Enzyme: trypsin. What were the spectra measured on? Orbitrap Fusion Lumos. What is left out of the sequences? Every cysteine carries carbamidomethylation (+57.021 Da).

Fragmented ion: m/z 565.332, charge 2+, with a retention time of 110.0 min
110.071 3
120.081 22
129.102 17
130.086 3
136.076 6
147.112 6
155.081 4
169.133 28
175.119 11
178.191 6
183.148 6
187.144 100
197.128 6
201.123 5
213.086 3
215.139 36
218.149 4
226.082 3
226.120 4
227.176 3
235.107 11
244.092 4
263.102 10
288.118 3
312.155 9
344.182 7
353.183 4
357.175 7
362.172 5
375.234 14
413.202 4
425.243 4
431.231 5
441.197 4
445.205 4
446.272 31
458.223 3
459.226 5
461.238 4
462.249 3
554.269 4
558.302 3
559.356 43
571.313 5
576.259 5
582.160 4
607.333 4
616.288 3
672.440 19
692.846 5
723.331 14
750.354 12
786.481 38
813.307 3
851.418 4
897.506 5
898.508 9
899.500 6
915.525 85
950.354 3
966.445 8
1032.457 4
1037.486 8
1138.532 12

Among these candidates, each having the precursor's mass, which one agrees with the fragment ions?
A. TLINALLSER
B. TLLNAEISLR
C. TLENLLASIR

Answer C: TLENLLASIR. b and y ions with a match: 3 for A, 4 for B and 11 for C.

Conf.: firm, 99%
Peak identities: 175.12 y1+ | 187.14 a2+ | 197.13 b2-H2O+ | 201.12 int(SI) | 215.14 b2+ | 226.08 int(EN-H2O) | 227.18 int(LL) | 244.09 int(EN) | 344.18 b3+ | 357.18 int(LEN) | 375.23 y3+ | 441.20 b4-NH3+ | 446.27 y4+ | 458.22 b4+ | 559.36 y5+ | 571.31 b5+ | 672.44 y6+ | 786.48 y7+ | 897.51 y8-H2O+ | 915.53 y8+